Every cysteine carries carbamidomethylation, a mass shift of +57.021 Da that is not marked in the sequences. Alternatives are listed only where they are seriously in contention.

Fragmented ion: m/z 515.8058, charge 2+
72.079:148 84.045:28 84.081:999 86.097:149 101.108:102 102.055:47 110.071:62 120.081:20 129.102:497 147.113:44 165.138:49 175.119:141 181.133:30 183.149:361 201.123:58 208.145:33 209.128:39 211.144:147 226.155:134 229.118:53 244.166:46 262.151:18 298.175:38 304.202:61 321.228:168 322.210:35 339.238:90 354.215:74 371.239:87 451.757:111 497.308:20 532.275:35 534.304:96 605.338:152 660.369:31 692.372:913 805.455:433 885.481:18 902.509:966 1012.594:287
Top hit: KPISAYPVR (0.99)
Mods: none
Chemical formula: C48H79N13O12
Protein match: Alpha-mannosidase (SMACR_00353, A0A8S8ZHH8)
Observed mass: 1029.597 Da
Stretches of unproven order: P7-V8
What each peak is: 175.119 = y1+, 371.239 = y3+, 534.304 = y4+, 605.338 = y5+, 692.372 = y6+, 805.455 = y7+, 902.509 = y8+, 451.757 = y8++, 226.155 = b2+, 339.238 = b3+, 497.308 = b5+, 660.369 = b6+, 354.215 = y3-NH3+, 885.481 = y8-NH3+, 208.145 = b2-H2O+, 209.128 = b2-NH3+, 321.228 = b3-H2O+, 322.210 = b3-NH3+, 101.108 = a1+, 183.149 = internal-PI-CO, 201.123 = internal-IS, 211.144 = internal-PI, 298.175 = internal-PIS, 532.275 = internal-PISAY, 72.079 = imm. V, 84.081 = imm. K-NH3, 86.097 = imm. L/I

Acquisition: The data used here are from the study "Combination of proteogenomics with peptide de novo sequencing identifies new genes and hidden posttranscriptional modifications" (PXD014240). The material is from Sordaria macrospora. Experimental condition: strain: R19027 (wild type); genotype: wild type; genome: PRJNA391581; material: mycelium; time: 7 days; medium: BMM liquid medium; method: trypsin digestion, pH 8. Protease: trypsin.